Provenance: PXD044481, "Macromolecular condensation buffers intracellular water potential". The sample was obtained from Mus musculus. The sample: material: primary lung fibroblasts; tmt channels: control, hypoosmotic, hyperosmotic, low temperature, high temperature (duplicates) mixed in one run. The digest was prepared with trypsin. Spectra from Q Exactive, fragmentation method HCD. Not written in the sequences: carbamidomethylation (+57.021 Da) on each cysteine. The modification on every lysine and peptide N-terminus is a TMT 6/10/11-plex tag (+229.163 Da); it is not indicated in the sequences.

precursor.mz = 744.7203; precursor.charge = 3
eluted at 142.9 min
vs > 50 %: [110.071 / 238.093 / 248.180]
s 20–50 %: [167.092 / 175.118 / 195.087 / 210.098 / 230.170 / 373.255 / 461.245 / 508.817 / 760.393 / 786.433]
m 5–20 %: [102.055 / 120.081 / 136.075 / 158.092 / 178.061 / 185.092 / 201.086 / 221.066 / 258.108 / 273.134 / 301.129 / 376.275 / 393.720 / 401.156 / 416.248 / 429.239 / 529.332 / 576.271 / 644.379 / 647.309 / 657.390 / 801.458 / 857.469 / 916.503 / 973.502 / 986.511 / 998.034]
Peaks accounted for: y1 175.118; y4 461.245; y5 576.271; y6 647.309; y7 760.393; y9 973.502; b1 416.248; b2 529.332; b3 657.390; b4 786.433; b5 857.469; b6 986.511; y1-NH3 158.092; internal-ADA 258.108; Imm-E 102.055; tag ion 230.170
Best candidate: WLQEAETTANVLADASQR 0.99
Chemical formula: C93[13C]4H155N26[15N]O33 | Error: +0.2 ppm | Share of listed intensity explained: 33% | Bond coverage: 12 of 17 | Protein: Utrophin (Utrn, E9Q6R7) | Protein positions: 2456-2473 | Organism: Mus musculus | Residues the ladder does not order: T7-A9, N10-V11, A15-Q17